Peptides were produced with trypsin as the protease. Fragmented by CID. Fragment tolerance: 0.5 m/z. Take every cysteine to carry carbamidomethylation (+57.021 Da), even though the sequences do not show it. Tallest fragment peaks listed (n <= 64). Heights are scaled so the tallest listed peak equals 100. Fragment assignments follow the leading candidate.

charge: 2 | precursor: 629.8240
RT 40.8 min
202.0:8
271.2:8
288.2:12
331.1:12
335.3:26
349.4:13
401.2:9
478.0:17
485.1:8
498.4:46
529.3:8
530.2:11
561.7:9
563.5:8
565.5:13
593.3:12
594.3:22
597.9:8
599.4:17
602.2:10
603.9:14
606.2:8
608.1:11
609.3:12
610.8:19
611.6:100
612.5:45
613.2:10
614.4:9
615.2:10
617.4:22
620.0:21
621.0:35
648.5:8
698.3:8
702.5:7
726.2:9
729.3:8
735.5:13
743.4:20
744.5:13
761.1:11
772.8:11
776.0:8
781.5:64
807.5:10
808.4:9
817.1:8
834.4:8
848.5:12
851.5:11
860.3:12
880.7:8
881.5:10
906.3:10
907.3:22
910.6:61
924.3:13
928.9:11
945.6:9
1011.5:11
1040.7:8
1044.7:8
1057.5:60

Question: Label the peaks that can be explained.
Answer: {"y(3)": 335.3, "y(4)": 498.4, "y(5)": 611.6, "y(7)": 781.5, "y(8)": 910.6, "y(9)": 1057.5, "y(9)++": 529.3, "b(2)": 202.0, "b(3)": 349.4, "b(6)": 648.5, "b(9)": 1011.5, "b(3)-H2O": 331.1, "b(7)-H2O": 743.4, "precursor-H2O++": 621.0, "y(5) 13C": 612.5}

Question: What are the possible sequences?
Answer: NSFEGLLYSTK
Confidence: 99%
Other contenders: none close

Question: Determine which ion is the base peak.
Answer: The peak at m/z 611.6 belongs to y(5), i.e. the last 5 residues (LYSTK), charge 1+.